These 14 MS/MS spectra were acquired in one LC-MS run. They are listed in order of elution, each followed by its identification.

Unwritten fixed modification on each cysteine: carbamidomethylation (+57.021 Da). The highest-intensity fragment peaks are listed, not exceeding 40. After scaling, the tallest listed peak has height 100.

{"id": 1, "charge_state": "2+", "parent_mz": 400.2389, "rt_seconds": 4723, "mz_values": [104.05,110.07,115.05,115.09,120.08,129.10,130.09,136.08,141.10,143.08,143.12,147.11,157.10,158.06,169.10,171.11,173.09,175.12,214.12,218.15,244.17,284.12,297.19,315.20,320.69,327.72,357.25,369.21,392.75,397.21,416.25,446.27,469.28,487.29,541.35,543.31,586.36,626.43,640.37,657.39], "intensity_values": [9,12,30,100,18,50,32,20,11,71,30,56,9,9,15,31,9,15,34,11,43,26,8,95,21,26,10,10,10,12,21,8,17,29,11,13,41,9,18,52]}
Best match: [Carbamyl]-VAVATPAK
Posterior probability: 0.99
Also possible: none in contention
Explained intensity: 72%
Order not shown by the fragments: none
Assigned peaks:
mz,ion
115.09,a1
129.10,y1-H2O
130.09,y1-NH3
141.10,internal PA-CO
143.08,b1
143.12,internal AV-CO
147.11,y1
169.10,internal PA
171.11,internal AV
173.09,internal AT
214.12,b2
218.15,y2
297.19,y3-H2O
315.20,y3
320.69,y7-NH3++
369.21,internal VATP
416.25,y4
469.28,y5-H2O
487.29,y5
586.36,y6
640.37,y7-NH3
657.39,y7

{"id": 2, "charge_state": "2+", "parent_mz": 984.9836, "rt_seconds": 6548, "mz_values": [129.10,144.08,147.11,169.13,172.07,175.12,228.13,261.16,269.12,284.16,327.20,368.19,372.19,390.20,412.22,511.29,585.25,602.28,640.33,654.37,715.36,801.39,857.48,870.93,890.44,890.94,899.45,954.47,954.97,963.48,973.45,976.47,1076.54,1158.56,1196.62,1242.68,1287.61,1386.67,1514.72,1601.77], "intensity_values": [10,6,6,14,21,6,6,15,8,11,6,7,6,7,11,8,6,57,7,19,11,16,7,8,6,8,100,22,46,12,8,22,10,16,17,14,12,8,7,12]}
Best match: [Carbamyl]-QPVSGAVEGKEELPDENK
Posterior probability: 0.99
Also possible: none in contention
Explained intensity: 69%
Order not shown by the fragments: G5-A6, G9-K10, P14-D15
Assigned peaks:
mz,ion
129.10,y1-H2O
144.08,a1
147.11,y1
172.07,b1
228.13,internal GAV
261.16,y2
269.12,b2
284.16,internal PVS
368.19,b3
372.19,y3-H2O
390.20,y3
412.22,internal PVSGA
511.29,internal PVSGAV
585.25,y5-NH3
602.28,y5
715.36,y6
801.39,y15++
890.44,y17-H2O++
890.94,y17-NH3++
899.45,y17++
973.45,y8
976.47,precursor-NH3++
1158.56,y10
1287.61,y11
1386.67,y12
1514.72,y14
1601.77,y15

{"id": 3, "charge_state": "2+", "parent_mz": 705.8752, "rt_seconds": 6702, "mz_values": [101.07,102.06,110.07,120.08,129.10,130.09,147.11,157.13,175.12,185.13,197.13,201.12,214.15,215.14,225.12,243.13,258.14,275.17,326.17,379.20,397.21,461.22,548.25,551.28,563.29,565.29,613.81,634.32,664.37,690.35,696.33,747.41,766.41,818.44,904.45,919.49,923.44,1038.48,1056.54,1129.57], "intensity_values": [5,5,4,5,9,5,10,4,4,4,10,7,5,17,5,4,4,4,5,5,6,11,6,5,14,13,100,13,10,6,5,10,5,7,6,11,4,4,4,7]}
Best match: ALPPQSLGVSPGCK
Posterior probability: 0.90
Also possible: none in contention
Explained intensity: 55%
Order not shown by the fragments: A1-L2, P4-Q5, S6-V9, P11-C13
Assigned peaks:
mz,ion
101.07,Imm-Q
129.10,y1-H2O
130.09,y1-NH3
147.11,y1
157.13,a2
185.13,b2
201.12,internal SL
258.14,internal SLG
461.22,y4
548.25,y5
565.29,y11++
613.81,y12++
747.41,b8-NH3
904.45,y9
1129.57,y11

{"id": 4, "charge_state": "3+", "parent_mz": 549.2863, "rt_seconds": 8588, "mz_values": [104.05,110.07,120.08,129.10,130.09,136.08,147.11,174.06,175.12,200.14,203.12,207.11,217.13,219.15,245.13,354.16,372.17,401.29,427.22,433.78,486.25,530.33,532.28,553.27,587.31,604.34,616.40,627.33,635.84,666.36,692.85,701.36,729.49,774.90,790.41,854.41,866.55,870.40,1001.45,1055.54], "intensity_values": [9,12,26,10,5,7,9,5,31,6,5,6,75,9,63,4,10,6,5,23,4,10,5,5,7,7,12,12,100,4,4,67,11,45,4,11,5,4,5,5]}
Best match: PFMPTAAERDEILR
Posterior probability: 0.99
Also possible: none in contention
Explained intensity: 71%
Order not shown by the fragments: T5-D10
Assigned peaks:
mz,ion
104.05,Imm-M
120.08,Imm-F
175.12,y1
217.13,a2
245.13,b2
401.29,y3
530.33,y4
587.31,y10++
627.33,y11-NH3++
635.84,y11++
692.85,y12-NH3++
701.36,y12++
774.90,y13++
1055.54,y9-NH3

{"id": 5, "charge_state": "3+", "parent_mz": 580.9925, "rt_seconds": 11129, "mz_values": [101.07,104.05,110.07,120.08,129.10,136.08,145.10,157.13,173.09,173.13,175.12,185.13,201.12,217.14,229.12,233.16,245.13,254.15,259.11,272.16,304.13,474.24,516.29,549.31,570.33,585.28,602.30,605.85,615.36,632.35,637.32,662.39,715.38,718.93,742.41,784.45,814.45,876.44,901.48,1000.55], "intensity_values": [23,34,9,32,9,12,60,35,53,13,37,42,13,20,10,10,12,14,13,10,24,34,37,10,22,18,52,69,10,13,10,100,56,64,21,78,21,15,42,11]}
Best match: LASIVEQVSVLQNQGR
Posterior probability: 0.90
Also possible: none in contention
Explained intensity: 34%
Order not shown by the fragments: L1-A2, I4-Q7, N13-G15
Assigned peaks:
mz,ion
101.07,Imm-Q
157.13,a2
175.12,y1
185.13,b2
254.15,b3-H2O
272.16,b3
474.24,y4
585.28,y5-NH3
602.30,y5
715.38,y6
814.45,y7
901.48,y8
1000.55,y9

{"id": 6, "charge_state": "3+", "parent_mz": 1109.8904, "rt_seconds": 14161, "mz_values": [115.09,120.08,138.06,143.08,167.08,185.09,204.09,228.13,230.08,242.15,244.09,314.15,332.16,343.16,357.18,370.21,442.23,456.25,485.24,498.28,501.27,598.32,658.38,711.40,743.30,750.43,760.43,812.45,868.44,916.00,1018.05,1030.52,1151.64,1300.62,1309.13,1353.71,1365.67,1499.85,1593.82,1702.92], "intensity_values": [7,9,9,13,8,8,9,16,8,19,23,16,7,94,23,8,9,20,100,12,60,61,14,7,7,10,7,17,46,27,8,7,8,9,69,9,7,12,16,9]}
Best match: [Carbamyl]-VVQDLIPWDAGTDSGVTYESPNKPTIPQEK
Posterior probability: 0.90
Also possible: none in contention
Explained intensity: 68%
Order not shown by the fragments: P7-S20, P21-K23, P24-I26, P27-K30
Assigned peaks:
mz,ion
115.09,a1
143.08,b1
167.08,internal SP-H2O
185.09,internal SP
228.13,internal VQ
242.15,b2
244.09,internal QD
343.16,internal VQD
357.18,internal QDL
370.21,b3
456.25,internal VQDL
485.24,b4
501.27,y4
598.32,b5
711.40,b6
812.45,y7
1151.64,y10
1309.13,y24++
1365.67,y25++

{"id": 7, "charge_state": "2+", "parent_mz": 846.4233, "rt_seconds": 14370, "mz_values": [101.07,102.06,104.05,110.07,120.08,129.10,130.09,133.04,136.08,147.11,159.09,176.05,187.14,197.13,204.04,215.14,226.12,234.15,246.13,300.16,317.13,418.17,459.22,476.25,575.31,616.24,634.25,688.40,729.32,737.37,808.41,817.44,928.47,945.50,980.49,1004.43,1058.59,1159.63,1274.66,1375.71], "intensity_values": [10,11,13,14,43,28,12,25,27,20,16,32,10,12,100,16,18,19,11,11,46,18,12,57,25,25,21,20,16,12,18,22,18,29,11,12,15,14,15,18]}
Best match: [Carbamyl]-CITDTLQELVNQSK
Posterior probability: 0.99
Also possible: none in contention
Explained intensity: 78%
Order not shown by the fragments: N11-Q12
Assigned peaks:
mz,ion
101.07,Imm-Q
102.06,Imm-E
129.10,y1-H2O
130.09,y1-NH3
133.04,Imm-C(cam)
147.11,y1
176.05,a1
187.14,internal IT-CO
197.13,internal IT-H2O
204.04,b1
215.14,internal IT
234.15,y2
317.13,b2
418.17,b3
459.22,y4-NH3
476.25,y4
575.31,y5
616.24,b5-H2O
634.25,b5
688.40,y6
729.32,b6-H2O
817.44,y7
928.47,y8-NH3
945.50,y8
1004.43,b8
1058.59,y9
1159.63,y10
1274.66,y11
1375.71,y12

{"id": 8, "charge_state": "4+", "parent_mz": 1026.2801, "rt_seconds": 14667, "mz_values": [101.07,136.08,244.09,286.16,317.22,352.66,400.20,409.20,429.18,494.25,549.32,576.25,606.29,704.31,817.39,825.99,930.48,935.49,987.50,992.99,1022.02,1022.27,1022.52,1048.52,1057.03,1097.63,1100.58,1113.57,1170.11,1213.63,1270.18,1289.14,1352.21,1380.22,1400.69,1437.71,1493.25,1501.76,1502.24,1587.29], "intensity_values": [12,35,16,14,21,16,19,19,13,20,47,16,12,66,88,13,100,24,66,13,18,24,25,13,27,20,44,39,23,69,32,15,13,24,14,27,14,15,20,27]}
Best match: [Carbamyl]-RNDFQLIGIQDGYLSLLQDSGEVREDLRLPEGDLGK
Posterior probability: 0.99
Also possible: none in contention
Explained intensity: 87%
Order not shown by the fragments: R1-D3, Q10-D11, S20-D26, L27-D33, L34-K36
Assigned peaks:
mz,ion
101.07,Imm-Q
136.08,Imm-Y
244.09,internal QD
317.22,y3
352.66,b5++
400.20,b6-H2O++
409.20,b6++
429.18,b3
494.25,b8++
549.32,y10++
576.25,b4
704.31,b5
817.39,b6
930.48,b7
935.49,y17++
987.50,b8
992.99,y18++
1022.02,precursor-NH3++++
1022.27,precursor-NH3++++ isotope
1022.52,precursor-NH3++++ 2nd isotope
1048.52,y19-NH3++
1057.03,y19++
1097.63,y10
1100.58,b9
1113.57,y20++
1170.11,y21++
1213.63,y22++
1270.18,y23++
1380.22,y25++
1400.69,b12
1493.25,y27-NH3++
1501.76,y27++

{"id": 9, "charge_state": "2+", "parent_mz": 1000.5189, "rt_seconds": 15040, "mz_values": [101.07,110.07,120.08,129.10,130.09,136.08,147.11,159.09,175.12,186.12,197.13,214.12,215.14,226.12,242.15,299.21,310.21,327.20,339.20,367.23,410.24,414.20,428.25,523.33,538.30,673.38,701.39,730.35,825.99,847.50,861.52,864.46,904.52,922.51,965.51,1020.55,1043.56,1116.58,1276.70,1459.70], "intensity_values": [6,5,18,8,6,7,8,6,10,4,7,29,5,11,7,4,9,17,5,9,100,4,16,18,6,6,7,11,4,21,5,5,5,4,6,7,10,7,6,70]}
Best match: [Carbamyl]-GLLTIPMDNTEVAQWLR
Posterior probability: 0.90
Also possible: none in contention
Explained intensity: 63%
Order not shown by the fragments: G1-L2, P6-D8, N9-V12, A13-L16
Assigned peaks:
mz,ion
101.07,Imm-Q
159.09,Imm-W
175.12,y1
186.12,a2
197.13,internal LT-H2O
214.12,b2
215.14,internal LT
299.21,a3
327.20,b3
410.24,b4-H2O
428.25,b4
523.33,b5-H2O
673.38,y5
730.35,y12++
1116.58,y9
1459.70,y12

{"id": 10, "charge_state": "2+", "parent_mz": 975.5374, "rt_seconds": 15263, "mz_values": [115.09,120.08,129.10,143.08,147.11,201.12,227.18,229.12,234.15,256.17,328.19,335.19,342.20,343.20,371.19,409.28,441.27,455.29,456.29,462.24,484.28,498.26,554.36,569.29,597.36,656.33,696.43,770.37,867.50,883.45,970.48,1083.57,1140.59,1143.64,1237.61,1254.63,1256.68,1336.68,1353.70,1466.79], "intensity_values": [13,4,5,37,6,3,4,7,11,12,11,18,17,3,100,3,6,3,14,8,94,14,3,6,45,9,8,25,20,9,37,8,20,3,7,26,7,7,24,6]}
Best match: [Carbamyl]-VLDLIVNGISINSAYTSK
Posterior probability: 0.99
Also possible: none in contention
Explained intensity: 94%
Order not shown by the fragments: none
Assigned peaks:
mz,ion
115.09,a1
129.10,y1-H2O
143.08,b1
147.11,y1
201.12,internal IS
227.18,internal LI
229.12,internal LD
234.15,y2
256.17,b2
335.19,y3
342.20,internal LDL
343.20,a3
371.19,b3
441.27,internal DLIV
455.29,internal LDLI
456.29,a4
484.28,b4
498.26,y4
569.29,y5
597.36,b5
656.33,y6
696.43,b6
770.37,y7
867.50,b8
883.45,y8
970.48,y9
1083.57,y10
1140.59,y11
1237.61,y12-NH3
1254.63,y12
1336.68,y13-NH3
1353.70,y13
1466.79,y14

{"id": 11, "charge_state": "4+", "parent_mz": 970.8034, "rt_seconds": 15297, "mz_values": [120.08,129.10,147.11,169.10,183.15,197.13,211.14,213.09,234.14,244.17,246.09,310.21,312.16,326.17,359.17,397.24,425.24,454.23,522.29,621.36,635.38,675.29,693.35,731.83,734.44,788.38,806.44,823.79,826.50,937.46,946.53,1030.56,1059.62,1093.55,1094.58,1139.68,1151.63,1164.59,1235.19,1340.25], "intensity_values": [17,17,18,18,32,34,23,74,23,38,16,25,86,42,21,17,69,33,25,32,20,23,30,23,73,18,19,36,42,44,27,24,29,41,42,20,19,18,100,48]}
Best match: [Carbamyl]-VPDVLPVLPDLPLPAIQANYRPLPSLELISSFQPK
Posterior probability: 0.90
Also possible: none in contention
Explained intensity: 50%
Order not shown by the fragments: V1-V4, L5-L11, P12-L13, P14-Q17, A18-L28, S30-Q33
Assigned peaks:
mz,ion
120.08,Imm-F
129.10,y1-H2O
147.11,y1
244.17,y2
310.21,internal VLP
312.16,internal PDV
326.17,internal LPD
425.24,internal PDVL
454.23,b4
522.29,internal PDVLP
621.36,internal PDVLPV
635.38,internal PVLPDL
693.35,y6
806.44,y7
823.79,y22+++
1030.56,y18++
1235.19,y22++
1340.25,y24++

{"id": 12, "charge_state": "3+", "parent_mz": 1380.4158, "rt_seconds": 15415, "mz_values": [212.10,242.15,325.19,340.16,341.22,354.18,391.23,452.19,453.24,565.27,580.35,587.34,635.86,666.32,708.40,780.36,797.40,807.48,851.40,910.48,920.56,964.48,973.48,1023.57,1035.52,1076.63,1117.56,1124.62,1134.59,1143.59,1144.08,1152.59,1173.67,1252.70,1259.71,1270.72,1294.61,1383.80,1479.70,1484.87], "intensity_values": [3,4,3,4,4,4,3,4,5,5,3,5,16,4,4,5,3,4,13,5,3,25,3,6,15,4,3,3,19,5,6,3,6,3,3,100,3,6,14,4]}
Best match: [Carbamyl]-GVDHLTNAIAVCGQPQQLLQVLQQTLPPPVFQMLLTK
Posterior probability: 0.90
Also possible: none in contention
Explained intensity: 85%
Order not shown by the fragments: G1-H4, G13-Q14, P15-L18, L19-V21, L22-Q24, P29-K37
Assigned peaks:
mz,ion
242.15,internal QL
341.22,internal LQV
354.18,internal QPQ
391.23,internal PPPV
452.19,b4
565.27,b5
580.35,internal PQQLL
587.34,y10++
635.86,y11++
666.32,b6
708.40,internal PQQLLQ
780.36,b7
851.40,b8
964.48,b9
973.48,b18++
1035.52,b10
1076.63,y9
1117.56,b11-NH3
1134.59,b11
1143.59,b21++
1173.67,y10
1252.70,y11-H2O
1270.72,y11
1294.61,b12
1383.80,y12
1479.70,b14
1484.87,y13

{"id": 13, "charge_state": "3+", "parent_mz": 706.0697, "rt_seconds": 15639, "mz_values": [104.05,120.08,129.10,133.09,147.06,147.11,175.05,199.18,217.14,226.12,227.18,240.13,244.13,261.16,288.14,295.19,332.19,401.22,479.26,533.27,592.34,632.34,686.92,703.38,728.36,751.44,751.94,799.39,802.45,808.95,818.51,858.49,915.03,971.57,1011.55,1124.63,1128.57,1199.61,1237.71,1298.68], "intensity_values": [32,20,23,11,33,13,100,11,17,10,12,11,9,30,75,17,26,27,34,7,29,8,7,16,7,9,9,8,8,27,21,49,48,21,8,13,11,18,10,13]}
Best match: [Carbamyl]-MLLVDELRDAVLLLFANK
Posterior probability: 0.99
Also possible: none in contention
Explained intensity: 84%
Order not shown by the fragments: L7-D9
Assigned peaks:
mz,ion
104.05,Imm-M
120.08,Imm-F
129.10,y1-H2O
147.06,a1
147.11,y1
175.05,b1
199.18,internal LL-CO
227.18,internal LL
240.13,y4++
244.13,y2-NH3
261.16,y2
288.14,b2
332.19,y3
401.22,b3
479.26,y4
592.34,y5
686.92,y12++
751.44,y13++
751.94,y13++ isotope
808.95,y14++
818.51,y7
858.49,y15++
915.03,y16++
971.57,y17++
1128.57,b9
1199.61,b10
1298.68,b11

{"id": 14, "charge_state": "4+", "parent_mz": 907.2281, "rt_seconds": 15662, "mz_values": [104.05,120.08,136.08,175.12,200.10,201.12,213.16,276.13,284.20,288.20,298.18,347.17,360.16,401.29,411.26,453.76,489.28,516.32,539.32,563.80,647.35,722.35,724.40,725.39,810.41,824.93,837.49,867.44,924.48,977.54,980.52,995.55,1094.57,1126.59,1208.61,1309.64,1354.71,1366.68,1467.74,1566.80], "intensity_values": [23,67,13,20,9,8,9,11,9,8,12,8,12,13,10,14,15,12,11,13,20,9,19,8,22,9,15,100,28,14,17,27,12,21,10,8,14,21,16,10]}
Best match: SPLLQGGALSAMLDFFQALVVTGTNNLGYMDLLR
Posterior probability: 0.99
Also possible: none in contention
Explained intensity: 87%
Order not shown by the fragments: S1-L3, G6-A8, S10-A11, L13-D14, F15-V20, G23-T24
Assigned peaks:
mz,ion
104.05,Imm-M
120.08,Imm-F
136.08,Imm-Y
175.12,y1
200.10,internal QA
201.12,internal LS
213.16,internal LV
276.13,internal FQ
284.20,internal ALV
288.20,y2
298.18,b3
347.17,internal FQA
360.16,internal MLD
401.29,y3
411.26,b4
516.32,y4
539.32,b5
647.35,y5
724.40,b8
810.41,y6
824.93,y15-NH3++
837.49,b9
867.44,y7
977.54,b11-H2O
980.52,y8
995.55,b11
1094.57,y9
1126.59,b12
1208.61,y10
1354.71,b14
1366.68,y12
1467.74,y13
1566.80,y14

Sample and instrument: The specimen is from Homo sapiens. Sample details: material: cell line; strain: KURAMOCHI. Enzyme used for proteolysis: trypsin. These are HCD spectra.